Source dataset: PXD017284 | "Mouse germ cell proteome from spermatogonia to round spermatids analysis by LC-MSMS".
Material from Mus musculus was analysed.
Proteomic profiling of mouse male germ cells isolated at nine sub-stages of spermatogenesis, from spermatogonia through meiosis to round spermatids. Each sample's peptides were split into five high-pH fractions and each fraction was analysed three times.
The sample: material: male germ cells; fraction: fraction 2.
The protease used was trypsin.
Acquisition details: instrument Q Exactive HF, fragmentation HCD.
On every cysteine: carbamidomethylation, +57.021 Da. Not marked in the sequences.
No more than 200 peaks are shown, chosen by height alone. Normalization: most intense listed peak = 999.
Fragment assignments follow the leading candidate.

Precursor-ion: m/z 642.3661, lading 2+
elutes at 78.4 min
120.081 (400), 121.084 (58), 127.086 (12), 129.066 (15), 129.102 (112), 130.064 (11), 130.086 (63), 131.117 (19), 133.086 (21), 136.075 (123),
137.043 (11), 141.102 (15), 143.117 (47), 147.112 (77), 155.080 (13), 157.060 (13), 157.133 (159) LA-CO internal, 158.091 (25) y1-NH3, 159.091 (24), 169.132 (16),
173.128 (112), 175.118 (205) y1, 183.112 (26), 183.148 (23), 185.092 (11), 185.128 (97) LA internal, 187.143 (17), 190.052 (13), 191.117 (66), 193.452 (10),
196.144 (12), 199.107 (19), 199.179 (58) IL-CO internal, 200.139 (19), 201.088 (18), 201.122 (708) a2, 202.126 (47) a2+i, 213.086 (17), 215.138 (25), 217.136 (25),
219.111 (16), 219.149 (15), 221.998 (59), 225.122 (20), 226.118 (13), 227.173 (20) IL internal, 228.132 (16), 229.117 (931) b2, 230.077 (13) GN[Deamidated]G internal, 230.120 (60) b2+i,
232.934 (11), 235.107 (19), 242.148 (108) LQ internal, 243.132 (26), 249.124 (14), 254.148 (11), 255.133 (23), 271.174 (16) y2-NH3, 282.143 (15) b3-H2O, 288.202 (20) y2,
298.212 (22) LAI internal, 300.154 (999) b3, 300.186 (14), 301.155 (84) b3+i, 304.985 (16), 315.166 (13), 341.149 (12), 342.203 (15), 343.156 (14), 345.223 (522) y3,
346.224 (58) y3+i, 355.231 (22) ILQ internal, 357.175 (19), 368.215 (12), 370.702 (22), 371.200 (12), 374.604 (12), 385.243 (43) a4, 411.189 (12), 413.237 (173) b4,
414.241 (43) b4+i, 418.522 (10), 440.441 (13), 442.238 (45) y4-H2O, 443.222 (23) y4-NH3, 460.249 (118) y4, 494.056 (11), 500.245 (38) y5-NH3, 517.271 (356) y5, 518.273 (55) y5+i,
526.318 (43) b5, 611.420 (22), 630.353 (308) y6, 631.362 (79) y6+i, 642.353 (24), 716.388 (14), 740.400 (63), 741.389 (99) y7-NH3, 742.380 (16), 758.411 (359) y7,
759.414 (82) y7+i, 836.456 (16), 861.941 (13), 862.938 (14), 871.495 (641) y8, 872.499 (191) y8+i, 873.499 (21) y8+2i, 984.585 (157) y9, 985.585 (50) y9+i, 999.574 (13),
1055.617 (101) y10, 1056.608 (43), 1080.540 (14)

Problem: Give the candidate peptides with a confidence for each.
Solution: DLAILQLGN[Deamidated]GIR
Match confidence: near certain, 99%
Other candidates: none close

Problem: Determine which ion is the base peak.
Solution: The peak at m/z 300.154 is b3: the first 3 residues (DLA), charge 1+.

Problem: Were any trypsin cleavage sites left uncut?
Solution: No.

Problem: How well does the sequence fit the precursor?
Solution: Since the calculated m/z is 642.3695, the error works out to -5.3 ppm.